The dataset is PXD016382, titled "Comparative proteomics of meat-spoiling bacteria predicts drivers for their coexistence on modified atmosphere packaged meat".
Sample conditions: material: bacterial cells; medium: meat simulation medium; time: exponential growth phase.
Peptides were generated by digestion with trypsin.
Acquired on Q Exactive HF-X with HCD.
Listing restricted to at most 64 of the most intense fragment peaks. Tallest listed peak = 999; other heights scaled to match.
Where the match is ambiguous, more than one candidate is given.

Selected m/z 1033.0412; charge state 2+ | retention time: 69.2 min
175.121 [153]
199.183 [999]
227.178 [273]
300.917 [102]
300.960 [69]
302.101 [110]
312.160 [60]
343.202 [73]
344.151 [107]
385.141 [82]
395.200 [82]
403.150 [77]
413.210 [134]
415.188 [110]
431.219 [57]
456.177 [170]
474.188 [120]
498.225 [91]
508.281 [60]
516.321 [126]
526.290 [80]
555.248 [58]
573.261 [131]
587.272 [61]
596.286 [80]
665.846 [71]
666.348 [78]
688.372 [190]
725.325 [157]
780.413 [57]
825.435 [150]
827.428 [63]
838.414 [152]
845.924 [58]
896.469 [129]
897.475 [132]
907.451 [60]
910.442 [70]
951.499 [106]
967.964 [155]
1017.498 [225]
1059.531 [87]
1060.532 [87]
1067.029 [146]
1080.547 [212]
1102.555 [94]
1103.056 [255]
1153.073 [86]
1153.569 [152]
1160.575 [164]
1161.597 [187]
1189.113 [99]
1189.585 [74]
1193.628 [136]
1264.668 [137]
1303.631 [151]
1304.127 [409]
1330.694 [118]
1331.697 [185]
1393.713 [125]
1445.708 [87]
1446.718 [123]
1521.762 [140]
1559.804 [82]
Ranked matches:
1. ETVTLQEAIEILENSGYR - secure, 99%
Monoisotopic mass: 2064.0375 Da | Mass error: +14.7 ppm | Explained intensity: 21% | Backbone bonds with an ion: 11 of 17 | From protein: Cyclic di-AMP binding protein CbpA (cbpA, A0A2R7ZVN0) | Residues: 18-35 | Organism: Carnobacterium divergens
Fragment assignments: y1 (175.121), b3-H2O (312.160), TLQ internal (343.202), b4-H2O (413.210), b4 (431.219), b5-H2O (526.290), y5 (596.286), y6 (725.325), y7 (838.414), y8 (951.499), y9 (1080.547), y10 (1193.628), y11 (1264.668), y12 (1393.713), y13 (1521.762)